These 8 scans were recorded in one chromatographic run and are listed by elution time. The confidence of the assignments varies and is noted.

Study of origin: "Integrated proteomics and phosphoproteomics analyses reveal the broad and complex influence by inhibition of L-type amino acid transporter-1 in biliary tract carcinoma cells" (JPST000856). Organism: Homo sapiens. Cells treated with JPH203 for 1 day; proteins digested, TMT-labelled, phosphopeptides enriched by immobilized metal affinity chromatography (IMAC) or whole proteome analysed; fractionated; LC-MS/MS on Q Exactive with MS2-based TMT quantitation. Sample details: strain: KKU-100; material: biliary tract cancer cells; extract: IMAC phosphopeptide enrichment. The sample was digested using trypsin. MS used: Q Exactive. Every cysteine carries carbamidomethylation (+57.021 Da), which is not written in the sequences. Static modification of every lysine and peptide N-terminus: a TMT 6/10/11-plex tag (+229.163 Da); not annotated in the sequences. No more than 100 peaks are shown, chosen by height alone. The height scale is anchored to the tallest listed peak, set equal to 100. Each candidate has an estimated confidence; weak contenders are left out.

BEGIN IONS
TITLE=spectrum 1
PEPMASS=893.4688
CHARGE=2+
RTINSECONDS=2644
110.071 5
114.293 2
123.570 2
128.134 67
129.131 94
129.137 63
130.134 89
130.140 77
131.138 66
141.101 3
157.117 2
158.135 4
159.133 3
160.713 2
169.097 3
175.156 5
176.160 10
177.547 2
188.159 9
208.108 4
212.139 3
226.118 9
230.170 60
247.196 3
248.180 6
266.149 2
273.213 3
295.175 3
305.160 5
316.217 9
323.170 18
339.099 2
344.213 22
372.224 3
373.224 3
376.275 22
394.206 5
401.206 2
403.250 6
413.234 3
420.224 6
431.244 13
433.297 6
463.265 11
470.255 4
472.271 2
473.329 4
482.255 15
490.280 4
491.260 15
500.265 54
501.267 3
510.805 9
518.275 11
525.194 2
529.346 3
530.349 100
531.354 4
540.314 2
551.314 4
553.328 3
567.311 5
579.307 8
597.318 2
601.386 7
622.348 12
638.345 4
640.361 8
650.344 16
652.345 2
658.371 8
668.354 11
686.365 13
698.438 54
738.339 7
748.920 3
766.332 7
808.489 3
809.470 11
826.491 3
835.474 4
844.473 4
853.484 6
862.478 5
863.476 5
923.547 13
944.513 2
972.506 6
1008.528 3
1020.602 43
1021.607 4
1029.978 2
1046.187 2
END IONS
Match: NSS(ph)PAPPQPAPGK
Chance of being right: 99%
Also possible: nothing close
Protein: Cyclin-dependent kinase 12 (CDK12, Q9NYV4)
Fragment annotation:
530.349 y3
129.131 reporter ion
130.134 reporter ion
130.140 reporter ion
128.134 reporter ion
131.138 reporter ion
129.137 reporter ion
230.170 cleaved tag
698.438 y5
500.265 b3-H3PO4
1020.602 y8
376.275 y1
344.213 b1
323.170 internal PPQ
491.260 internal PAPPQ
431.244 b2
923.547 y7
809.470 y6-NH3
668.354 b5-H3PO4
316.217 a1
510.805 y8++
226.118 internal PQ
738.339 a5
766.332 b5
601.386 y4
420.224 internal PPQP
433.297 y2
403.250 a2
394.206 internal APPQ
1021.607 y8 isotope
531.354 y3 isotope
844.473 precursor-H3PO4++
413.234 b2-H2O
501.267 b3-H3PO4 isotope
141.101 internal PA-CO
826.491 y6
169.097 internal PA
597.318 b4-H3PO4
266.149 internal PAP

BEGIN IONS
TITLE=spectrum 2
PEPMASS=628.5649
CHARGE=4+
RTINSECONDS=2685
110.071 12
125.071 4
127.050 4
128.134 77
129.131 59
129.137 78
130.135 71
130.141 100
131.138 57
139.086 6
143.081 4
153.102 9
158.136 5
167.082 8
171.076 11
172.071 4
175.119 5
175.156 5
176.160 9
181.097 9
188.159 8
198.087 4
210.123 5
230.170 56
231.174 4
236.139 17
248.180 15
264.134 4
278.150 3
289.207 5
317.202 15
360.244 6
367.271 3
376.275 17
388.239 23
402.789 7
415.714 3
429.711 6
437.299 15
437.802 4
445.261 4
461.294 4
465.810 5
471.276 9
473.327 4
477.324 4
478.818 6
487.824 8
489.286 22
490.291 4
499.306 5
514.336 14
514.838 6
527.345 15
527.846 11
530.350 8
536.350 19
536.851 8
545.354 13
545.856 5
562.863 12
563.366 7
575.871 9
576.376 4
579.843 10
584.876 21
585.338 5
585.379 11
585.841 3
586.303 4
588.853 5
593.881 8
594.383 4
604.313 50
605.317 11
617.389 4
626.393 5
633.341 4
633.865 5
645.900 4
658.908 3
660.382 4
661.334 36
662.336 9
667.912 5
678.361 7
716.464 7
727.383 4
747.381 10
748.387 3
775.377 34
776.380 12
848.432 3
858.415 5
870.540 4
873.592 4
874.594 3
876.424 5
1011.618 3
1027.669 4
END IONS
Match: SATDGNTST(ph)TPPTS(ph)AKK
Chance of being right: 35%
Also possible: SATDGNTS(ph)TTPPTS(ph)AKK (30%); SATDGNTSTT(ph)PPTS(ph)AKK (20%); SATDGNT(ph)STTPPTS(ph)AKK (5%)
These differ only in where the modification sits.
Protein: Cullin-4B (CUL4B, Q13620)
Fragment annotation (top candidate):
130.141 reporter ion
129.137 reporter ion
128.134 reporter ion
130.135 reporter ion
129.131 reporter ion
131.138 reporter ion
230.170 cleaved tag
604.313 b4
661.334 b5
775.377 b6
388.239 b2
489.286 b3
584.876 y7-H3PO4++
536.350 y6-H3PO4++
376.275 y1
317.202 b1
437.299 y4-H3PO4++
776.380 b6 isotope
605.317 b4 isotope
585.379 y7-H3PO4++ isotope
747.381 a6
662.336 b5 isotope
471.276 b3-H2O
487.824 y5-H3PO4++
536.851 y6-H3PO4++ isotope
402.789 y3++
360.244 a2
633.865 y7++
876.424 b7
289.207 a1
585.338 y6++
858.415 b7-H2O
437.802 y4-H3PO4++ isotope
461.294 a3
586.303 b4-H2O
490.291 b3 isotope
231.174 cleaved tag isotope
172.071 internal GN
873.592 y4-H3PO4
633.341 a5
367.271 y2++
748.387 a6 isotope
874.594 y4-H3PO4 isotope
585.841 y6++ isotope
848.432 a7

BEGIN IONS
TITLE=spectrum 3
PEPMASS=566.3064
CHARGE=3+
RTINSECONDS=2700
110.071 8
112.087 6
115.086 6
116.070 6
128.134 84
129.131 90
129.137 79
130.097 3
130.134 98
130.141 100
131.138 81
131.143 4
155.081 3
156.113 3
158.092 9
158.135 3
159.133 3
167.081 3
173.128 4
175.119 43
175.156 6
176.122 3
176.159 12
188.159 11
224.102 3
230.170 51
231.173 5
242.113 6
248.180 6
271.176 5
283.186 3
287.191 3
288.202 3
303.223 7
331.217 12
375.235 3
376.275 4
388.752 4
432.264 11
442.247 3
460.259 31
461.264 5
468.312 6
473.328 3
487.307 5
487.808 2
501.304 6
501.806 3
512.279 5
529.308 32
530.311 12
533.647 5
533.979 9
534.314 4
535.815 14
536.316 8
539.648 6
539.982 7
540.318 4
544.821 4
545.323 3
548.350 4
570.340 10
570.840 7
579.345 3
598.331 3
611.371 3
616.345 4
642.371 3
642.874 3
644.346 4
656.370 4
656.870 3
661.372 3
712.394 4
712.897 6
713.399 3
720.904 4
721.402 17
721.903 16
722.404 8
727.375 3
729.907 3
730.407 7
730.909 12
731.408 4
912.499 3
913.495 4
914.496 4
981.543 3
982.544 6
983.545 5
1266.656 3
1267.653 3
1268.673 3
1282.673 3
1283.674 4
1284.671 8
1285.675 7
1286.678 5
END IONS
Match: TEPSKS(ph)PGSLR
Chance of being right: 98%
Also possible: nothing close
Protein: Transcription factor 20 (TCF20, Q9UGU0)
Fragment annotation:
130.141 reporter ion
130.134 reporter ion
129.131 reporter ion
128.134 reporter ion
131.138 reporter ion
129.137 reporter ion
230.170 cleaved tag
175.119 y1
529.308 y5
460.259 b2
535.815 b6-H3PO4++
331.217 b1
530.311 y5 isotope
432.264 a2
570.340 y9-H3PO4++
158.092 y1-NH3
533.979 precursor-H3PO4+++ isotope
536.316 b6-H3PO4++ isotope
570.840 y9-H3PO4++ isotope
303.223 a1
242.113 internal PGS
501.304 b5++
112.087 Imm-R-NH3
231.173 cleaved tag isotope
533.647 precursor-H3PO4+++
271.176 y2-NH3
461.264 b2 isotope
512.279 y5-NH3
131.143 reporter ion
616.345 a4
534.314 precursor-H3PO4+++ 2nd isotope
656.370 b9-H3PO4++
644.346 b4
375.235 y3
656.870 b9-H3PO4++ isotope
288.202 y2
598.331 y6-H3PO4
501.806 b5++ isotope
442.247 b2-H2O
224.102 internal PGS-H2O
176.122 y1 isotope

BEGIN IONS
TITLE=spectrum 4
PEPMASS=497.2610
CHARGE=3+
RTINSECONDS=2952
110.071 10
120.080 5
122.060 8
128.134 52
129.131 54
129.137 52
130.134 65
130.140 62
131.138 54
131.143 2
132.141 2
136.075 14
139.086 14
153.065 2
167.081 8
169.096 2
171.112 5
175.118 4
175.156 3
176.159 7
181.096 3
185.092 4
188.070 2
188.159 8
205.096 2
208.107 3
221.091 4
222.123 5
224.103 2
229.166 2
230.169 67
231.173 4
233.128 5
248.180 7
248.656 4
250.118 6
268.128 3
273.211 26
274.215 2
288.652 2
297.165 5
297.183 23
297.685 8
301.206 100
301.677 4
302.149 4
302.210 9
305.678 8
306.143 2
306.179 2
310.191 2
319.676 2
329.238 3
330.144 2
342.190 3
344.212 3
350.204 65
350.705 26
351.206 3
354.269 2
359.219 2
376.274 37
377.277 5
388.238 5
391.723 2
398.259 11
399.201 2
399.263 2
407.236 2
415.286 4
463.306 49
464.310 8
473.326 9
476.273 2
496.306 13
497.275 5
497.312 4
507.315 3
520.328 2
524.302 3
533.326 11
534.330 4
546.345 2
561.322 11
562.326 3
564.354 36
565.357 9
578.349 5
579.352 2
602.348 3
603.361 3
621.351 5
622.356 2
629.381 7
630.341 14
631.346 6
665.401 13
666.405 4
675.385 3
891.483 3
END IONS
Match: APYS(ph)PTTSK
Chance of being right: 99%
Also possible: nothing close
Protein: Deubiquitinating protein VCPIP1 (VCPIP1, Q96JH7)
Fragment annotation:
301.206 b1
230.169 cleaved tag
130.134 reporter ion
130.140 reporter ion
129.131 reporter ion
131.138 reporter ion
129.137 reporter ion
128.134 reporter ion
463.306 y2
376.274 y1
564.354 y3
273.211 a1
630.341 b4-H3PO4
136.075 Imm-Y
665.401 y4
533.326 a3
398.259 b2
561.322 b3
302.210 b1 isotope
565.357 y3 isotope
464.310 y2 isotope
631.346 b4-H3PO4 isotope
377.277 y1 isotope
534.330 a3 isotope
231.173 cleaved tag isotope
666.405 y4 isotope
562.326 b3 isotope
399.263 b2 isotope
132.141 reporter ion isotope
546.345 y3-H2O
131.143 reporter ion
274.215 a1 isotope

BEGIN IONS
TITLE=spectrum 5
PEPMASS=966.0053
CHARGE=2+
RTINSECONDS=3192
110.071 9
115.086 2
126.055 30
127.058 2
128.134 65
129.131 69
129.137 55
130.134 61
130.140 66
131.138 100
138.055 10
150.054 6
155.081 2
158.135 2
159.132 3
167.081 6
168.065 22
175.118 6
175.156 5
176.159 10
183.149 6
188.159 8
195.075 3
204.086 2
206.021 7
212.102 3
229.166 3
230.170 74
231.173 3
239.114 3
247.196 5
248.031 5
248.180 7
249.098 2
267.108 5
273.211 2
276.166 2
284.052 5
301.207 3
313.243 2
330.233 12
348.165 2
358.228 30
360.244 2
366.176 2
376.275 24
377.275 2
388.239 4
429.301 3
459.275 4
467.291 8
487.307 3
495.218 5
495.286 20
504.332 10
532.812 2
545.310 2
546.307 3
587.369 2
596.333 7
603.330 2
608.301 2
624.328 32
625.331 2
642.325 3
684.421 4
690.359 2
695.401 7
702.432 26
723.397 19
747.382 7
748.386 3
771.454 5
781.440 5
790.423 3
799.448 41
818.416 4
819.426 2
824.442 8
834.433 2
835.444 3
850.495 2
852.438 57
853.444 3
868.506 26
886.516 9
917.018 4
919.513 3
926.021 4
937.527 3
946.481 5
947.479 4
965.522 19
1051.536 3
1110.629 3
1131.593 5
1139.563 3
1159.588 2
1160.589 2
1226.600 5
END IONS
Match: QHEVEIPS(ph)PTQK
Chance of being right: 99%
Also possible: nothing close
Protein: 3',5'-cyclic-AMP phosphodiesterase 4D (PDE4D, Q08499)
Fragment annotation:
131.138 reporter ion
230.170 cleaved tag
129.131 reporter ion
130.140 reporter ion
128.134 reporter ion
130.134 reporter ion
852.438 b5
129.137 reporter ion
624.328 b3
358.228 b1
868.506 y6-H3PO4
702.432 y4
376.275 y1
495.286 b2
723.397 b4
330.233 a1
504.332 y2
110.071 Imm-H
467.291 a2
824.442 a5
596.333 a3
695.401 a4
267.108 internal HE
771.454 y5-H3PO4
1131.593 b8-H3PO4
495.218 internal HEVE
917.018 precursor-H3PO4++
684.421 y4-H2O
231.173 cleaved tag isotope
239.114 internal HE-CO
853.444 b5 isotope
1110.629 y8-H3PO4
487.307 y2-NH3
348.165 internal HEV-H2O
625.331 b3 isotope
377.275 y1 isotope
587.369 y3-H2O
366.176 internal HEV
249.098 internal HE-H2O
834.433 b5-H2O

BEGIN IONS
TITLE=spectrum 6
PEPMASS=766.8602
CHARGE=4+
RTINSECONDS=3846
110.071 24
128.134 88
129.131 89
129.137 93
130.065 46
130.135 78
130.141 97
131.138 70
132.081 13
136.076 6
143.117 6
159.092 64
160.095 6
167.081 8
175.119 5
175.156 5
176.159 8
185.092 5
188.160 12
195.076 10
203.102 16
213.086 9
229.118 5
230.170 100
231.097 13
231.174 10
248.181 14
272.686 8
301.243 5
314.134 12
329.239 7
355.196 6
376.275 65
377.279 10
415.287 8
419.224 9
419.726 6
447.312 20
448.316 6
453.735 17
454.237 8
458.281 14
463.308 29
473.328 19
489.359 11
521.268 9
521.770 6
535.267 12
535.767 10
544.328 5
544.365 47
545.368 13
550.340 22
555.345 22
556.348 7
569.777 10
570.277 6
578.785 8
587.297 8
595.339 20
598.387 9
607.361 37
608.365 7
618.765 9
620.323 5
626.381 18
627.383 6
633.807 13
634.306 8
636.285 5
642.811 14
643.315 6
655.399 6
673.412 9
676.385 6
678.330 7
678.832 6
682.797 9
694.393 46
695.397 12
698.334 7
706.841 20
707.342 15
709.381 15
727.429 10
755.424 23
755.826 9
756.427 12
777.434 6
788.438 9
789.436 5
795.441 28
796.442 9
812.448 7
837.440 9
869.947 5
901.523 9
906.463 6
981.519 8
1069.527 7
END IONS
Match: VEHNQS(ph)YSQAGITETEWTSGSSK
Chance of being right: 98%
Also possible: nothing close
Protein: Lamina-associated polypeptide 2, isoforms beta/gamma (TMPO, P42167)
Fragment annotation:
230.170 cleaved tag
130.141 reporter ion
129.137 reporter ion
129.131 reporter ion
128.134 reporter ion
130.135 reporter ion
131.138 reporter ion
376.275 y1
159.092 Imm-W
694.393 y5
607.361 y4
463.308 y2
795.441 y6
110.071 Imm-H
550.340 y3
595.339 b3
706.841 b11-H3PO4++
453.735 b6-H3PO4++
203.102 internal TE-CO
709.381 b4
707.342 b11-H3PO4++ isotope
458.281 b2
642.811 b9-H3PO4++
231.097 internal TE
695.397 y5 isotope
535.267 b7-H3PO4++
231.174 cleaved tag isotope
377.279 y1 isotope
535.767 b7-H3PO4++ isotope
796.442 y6 isotope
213.086 internal TE-H2O
618.765 b8-H2O++
755.826 b11++
419.224 b5++
837.440 b5
682.797 b9-H2O++
981.519 y7
454.237 b6-H3PO4++ isotope
578.785 b8-H3PO4++
678.330 b10-H3PO4++
608.365 y4 isotope
329.239 b1
1069.527 b7-H3PO4
136.076 Imm-Y
160.095 Imm-W isotope
355.196 b4++
906.463 b6-H3PO4
419.726 b5++ isotope
676.385 y5-H2O
777.434 y6-H2O
678.832 b10-H3PO4++ isotope
643.315 b9-H3PO4++ isotope
301.243 a1

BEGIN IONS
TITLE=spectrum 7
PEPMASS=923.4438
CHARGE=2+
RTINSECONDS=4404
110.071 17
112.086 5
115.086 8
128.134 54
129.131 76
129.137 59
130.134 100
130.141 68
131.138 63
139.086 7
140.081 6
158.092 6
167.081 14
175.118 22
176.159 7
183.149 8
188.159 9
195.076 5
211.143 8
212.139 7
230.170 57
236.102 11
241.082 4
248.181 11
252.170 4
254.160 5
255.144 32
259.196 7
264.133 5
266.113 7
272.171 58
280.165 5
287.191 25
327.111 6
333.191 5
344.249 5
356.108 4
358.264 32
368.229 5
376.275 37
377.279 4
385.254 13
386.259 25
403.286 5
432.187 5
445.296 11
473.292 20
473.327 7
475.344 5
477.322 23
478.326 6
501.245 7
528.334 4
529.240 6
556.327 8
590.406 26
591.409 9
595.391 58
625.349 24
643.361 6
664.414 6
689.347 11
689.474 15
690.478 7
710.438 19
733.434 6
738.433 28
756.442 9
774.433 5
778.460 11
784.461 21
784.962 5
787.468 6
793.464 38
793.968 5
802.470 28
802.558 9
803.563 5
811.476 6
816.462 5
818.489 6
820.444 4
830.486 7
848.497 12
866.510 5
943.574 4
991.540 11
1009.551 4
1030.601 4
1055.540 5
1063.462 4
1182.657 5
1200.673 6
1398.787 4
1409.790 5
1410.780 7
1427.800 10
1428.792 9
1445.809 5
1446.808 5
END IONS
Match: GVSM(ox)S(ph)LPSS(ph)PLLPR
Chance of being right: 85%
Also possible: GVSM(ox)S(ph)LPS(ph)SPLLPR (5%); GVSM(ox)SLPS(ph)S(ph)PLLPR (5%)
These differ only in where the modification sits.
Protein: Protein TANC1 (TANC1, Q9C0D5)
Fragment annotation (top candidate):
130.134 reporter ion
129.131 reporter ion
130.141 reporter ion
131.138 reporter ion
129.137 reporter ion
595.391 y5
272.171 y2
230.170 cleaved tag
128.134 reporter ion
255.144 y2-NH3
358.264 a2
386.259 b2
287.191 b1
175.118 y1
473.292 b3
385.254 y3
848.497 y8-H3PO4
445.296 a3
689.347 b5-H3PO4
556.327 b4-CH4SO
259.196 a1
158.092 y1-NH3
664.414 y6-H3PO4
254.160 y2-H2O
368.229 y3-NH3
112.086 Imm-R-NH3

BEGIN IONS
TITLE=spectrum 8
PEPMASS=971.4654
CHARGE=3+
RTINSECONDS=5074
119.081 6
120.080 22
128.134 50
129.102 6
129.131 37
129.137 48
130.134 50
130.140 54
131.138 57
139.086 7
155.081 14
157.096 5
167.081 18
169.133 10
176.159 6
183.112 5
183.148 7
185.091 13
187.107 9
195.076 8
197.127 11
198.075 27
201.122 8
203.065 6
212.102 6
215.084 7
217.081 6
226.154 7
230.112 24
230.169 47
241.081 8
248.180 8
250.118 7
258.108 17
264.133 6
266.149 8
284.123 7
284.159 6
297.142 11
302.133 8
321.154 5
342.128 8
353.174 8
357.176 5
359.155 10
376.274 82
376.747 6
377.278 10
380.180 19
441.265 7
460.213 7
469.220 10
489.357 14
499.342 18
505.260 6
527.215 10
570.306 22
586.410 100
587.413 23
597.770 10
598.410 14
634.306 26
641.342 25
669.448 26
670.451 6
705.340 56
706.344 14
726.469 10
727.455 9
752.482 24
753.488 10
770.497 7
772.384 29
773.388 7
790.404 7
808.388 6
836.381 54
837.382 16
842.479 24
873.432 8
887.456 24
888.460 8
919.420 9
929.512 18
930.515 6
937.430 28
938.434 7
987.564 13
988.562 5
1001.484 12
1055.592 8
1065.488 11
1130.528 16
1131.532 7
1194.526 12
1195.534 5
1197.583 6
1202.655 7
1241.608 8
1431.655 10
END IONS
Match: M(ox)QEAMTQEVSDVFSDTTT(ph)PIK
Chance of being right: 95%
Also possible: nothing close
Protein: Vinculin (VCL, P18206)
Fragment annotation:
586.410 y3
376.274 y1
131.138 reporter ion
705.340 b4
130.140 reporter ion
836.381 b5
130.134 reporter ion
128.134 reporter ion
129.137 reporter ion
230.169 cleaved tag
129.131 reporter ion
772.384 b5-CH4SO
937.430 b6
634.306 b3
669.448 y4-H3PO4
641.342 b4-CH4SO
587.413 y3 isotope
120.080 Imm-F
570.306 b3-CH4SO
837.382 b5 isotope
1130.528 b8-CH4SO
706.344 b4 isotope
489.357 y2
1001.484 b7-CH4SO
1194.526 b8
1065.488 b7
1431.655 b11-CH4SO
359.155 internal TQE
377.278 y1 isotope
919.420 b6-H2O
302.133 internal VSD
873.432 b6-CH4SO
1131.532 b8-CH4SO isotope
770.497 y5-H3PO4
938.434 b6 isotope
773.388 b5-CH4SO isotope
284.123 internal VSD-H2O
441.265 b2-CH4SO
808.388 a5
670.451 y4-H3PO4 isotope
505.260 b2
357.176 internal QEV
1195.534 b8 isotope